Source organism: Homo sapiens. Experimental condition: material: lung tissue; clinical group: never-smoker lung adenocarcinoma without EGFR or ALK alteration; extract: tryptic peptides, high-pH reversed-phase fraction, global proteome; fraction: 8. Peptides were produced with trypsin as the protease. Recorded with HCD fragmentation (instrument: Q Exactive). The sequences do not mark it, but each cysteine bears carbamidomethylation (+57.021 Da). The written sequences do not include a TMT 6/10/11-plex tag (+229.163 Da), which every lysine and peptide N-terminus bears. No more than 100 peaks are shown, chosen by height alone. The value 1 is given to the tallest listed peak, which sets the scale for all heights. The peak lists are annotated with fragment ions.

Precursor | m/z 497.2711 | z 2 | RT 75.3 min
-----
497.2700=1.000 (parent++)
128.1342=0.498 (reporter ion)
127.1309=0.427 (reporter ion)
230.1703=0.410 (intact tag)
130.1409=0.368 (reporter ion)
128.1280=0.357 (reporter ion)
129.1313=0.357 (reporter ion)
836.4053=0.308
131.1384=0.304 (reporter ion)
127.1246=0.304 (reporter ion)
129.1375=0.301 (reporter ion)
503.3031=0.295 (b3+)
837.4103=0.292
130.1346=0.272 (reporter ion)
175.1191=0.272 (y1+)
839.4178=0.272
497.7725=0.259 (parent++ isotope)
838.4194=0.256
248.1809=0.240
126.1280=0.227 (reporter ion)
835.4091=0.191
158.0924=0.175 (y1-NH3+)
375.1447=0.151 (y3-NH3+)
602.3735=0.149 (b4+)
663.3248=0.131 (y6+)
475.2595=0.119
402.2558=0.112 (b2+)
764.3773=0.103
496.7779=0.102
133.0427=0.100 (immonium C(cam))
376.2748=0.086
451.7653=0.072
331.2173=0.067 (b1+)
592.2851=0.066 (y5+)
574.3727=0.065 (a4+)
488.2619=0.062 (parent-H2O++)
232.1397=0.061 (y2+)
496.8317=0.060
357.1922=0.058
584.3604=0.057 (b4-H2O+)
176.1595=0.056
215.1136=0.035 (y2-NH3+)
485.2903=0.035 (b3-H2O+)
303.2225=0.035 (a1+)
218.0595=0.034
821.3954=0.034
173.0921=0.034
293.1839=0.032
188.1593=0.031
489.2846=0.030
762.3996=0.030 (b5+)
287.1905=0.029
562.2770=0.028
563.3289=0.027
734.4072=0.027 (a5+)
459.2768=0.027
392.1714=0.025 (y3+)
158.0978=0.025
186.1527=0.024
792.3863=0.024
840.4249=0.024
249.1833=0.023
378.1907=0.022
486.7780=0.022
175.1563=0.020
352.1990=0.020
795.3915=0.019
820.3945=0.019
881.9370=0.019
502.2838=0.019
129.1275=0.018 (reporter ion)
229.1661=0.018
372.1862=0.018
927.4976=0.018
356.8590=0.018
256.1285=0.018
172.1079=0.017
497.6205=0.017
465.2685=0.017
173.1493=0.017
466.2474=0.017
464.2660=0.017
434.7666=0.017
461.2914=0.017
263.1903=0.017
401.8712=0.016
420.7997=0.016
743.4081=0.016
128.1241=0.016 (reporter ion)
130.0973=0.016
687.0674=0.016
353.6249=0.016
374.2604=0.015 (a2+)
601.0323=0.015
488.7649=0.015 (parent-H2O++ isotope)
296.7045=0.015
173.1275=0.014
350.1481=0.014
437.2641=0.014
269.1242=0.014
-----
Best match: TATVCGR [99%]
PTMs: only the fixed ones
Error: +0.0 ppm
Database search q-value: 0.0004
Source protein: Cdc42 effector protein 2 (CDC42EP2, O14613)
Taxon: Homo sapiens
Measured neutral mass: 992.528 Da
Stretches of unproven order: none